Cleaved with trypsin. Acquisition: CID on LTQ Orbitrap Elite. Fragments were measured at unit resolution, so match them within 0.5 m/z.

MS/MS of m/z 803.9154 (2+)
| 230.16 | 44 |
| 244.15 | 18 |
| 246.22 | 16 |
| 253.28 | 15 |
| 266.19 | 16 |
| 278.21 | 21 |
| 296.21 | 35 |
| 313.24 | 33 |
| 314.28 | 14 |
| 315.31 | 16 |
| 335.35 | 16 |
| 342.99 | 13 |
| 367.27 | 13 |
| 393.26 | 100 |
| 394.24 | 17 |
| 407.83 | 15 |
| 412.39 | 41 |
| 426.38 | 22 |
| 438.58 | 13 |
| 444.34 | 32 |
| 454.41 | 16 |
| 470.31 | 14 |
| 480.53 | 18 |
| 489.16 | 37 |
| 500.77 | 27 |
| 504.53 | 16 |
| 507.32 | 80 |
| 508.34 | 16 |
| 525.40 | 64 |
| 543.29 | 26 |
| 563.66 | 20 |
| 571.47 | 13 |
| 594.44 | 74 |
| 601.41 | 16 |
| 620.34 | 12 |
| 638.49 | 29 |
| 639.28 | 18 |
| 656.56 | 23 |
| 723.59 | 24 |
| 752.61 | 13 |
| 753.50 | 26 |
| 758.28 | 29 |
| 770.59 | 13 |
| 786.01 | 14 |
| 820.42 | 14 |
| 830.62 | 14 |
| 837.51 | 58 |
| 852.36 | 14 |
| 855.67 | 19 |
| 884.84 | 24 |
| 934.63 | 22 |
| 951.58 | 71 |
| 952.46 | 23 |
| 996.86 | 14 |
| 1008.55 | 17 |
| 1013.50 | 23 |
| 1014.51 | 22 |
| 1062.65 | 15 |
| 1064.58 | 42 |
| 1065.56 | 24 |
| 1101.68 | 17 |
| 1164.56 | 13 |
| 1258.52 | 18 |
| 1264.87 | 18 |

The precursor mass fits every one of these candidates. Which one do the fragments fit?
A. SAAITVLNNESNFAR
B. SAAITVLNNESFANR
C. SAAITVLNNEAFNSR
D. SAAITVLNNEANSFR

Result: A, SAAITVLNNESNFAR. The counts of b and y ions that match are 17 for A, 15 for B, 14 for C and 14 for D.

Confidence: secure, 99%
Identified fragments: y2 246.22, y3 393.26, y4 507.32, y5 594.44, y6 723.59, y7 837.51, y8 951.58, y9 1064.58, y11 1264.87, b3 230.16, b5 444.34, b6 543.29, b7 656.56, b8 770.59, b10 1013.50, y7-NH3 820.42, b5-H2O 426.38, b6-H2O 525.40, b7-H2O 638.49, b8-H2O 752.61, b8-NH3 753.50, a4 315.31, y3 iso1 394.24, y4 iso1 508.34, y8 iso1 952.46, y9 iso1 1065.56